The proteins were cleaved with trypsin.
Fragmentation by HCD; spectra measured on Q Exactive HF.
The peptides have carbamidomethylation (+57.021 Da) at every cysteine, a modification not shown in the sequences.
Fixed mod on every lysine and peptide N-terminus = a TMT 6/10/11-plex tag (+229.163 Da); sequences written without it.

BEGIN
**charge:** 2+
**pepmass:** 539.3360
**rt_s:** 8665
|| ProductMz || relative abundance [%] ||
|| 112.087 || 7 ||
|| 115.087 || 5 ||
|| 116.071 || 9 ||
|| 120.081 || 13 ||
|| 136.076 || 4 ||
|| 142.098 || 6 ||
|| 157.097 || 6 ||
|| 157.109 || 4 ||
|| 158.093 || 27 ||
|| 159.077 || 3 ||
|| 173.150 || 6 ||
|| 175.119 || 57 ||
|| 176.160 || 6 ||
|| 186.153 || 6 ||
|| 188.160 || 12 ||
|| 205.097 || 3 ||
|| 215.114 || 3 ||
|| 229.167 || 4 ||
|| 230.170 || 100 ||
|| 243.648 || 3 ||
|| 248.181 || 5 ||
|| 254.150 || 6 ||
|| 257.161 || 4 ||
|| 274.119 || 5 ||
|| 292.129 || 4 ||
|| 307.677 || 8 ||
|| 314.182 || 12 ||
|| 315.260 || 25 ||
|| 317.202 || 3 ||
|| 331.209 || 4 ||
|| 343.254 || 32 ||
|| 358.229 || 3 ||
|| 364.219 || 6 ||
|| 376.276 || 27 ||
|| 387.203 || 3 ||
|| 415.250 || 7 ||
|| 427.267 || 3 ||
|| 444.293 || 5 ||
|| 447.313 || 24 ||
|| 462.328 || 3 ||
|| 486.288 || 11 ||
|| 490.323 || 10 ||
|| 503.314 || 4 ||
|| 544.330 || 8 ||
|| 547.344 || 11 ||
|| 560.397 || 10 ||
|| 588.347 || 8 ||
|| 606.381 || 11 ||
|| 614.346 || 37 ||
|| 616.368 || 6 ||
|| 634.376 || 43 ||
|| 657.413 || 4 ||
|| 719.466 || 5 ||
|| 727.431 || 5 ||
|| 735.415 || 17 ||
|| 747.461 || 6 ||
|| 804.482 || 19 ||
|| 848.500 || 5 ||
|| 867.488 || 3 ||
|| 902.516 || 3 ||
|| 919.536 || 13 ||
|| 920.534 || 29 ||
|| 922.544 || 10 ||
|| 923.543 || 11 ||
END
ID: LFGSIGVR, 0.99
Modifications: only the fixed ones
Molecular formula: C47[13C]4H85N12[15N]O12
Monoisotopic mass: 1076.6545 Da
Matched intensity: 58%
Cleavages seen: 7 of 7
Measured neutral mass: 1076.657 Da
Stretches of unproven order: none
Identified fragments:
m/z 112.087: imm. R-NH3
m/z 120.081: imm. F
m/z 157.109: y1-H2O
m/z 158.093: y1-NH3
m/z 175.119: y1
m/z 230.170: intact tag
m/z 257.161: y2-NH3
m/z 274.119: internal FGS-H2O
m/z 292.129: internal FGS
m/z 314.182: y3-NH3
m/z 315.260: a1
m/z 331.209: y3
m/z 343.254: b1
m/z 427.267: y4-NH3
m/z 444.293: y4
m/z 462.328: a2
m/z 490.323: b2
m/z 547.344: b3
m/z 588.347: y6
m/z 606.381: a4
m/z 616.368: b4-H2O
m/z 634.376: b4
m/z 719.466: a5
m/z 735.415: y7
m/z 747.461: b5
m/z 804.482: b6
Likely interfering peptide: QGAQLASAVLAK, 3+, precursor 539.00. Ions: y1 376.276, b2 415.250, y2 447.313, b3 486.288, y3 560.397, b4 614.346, b5 727.431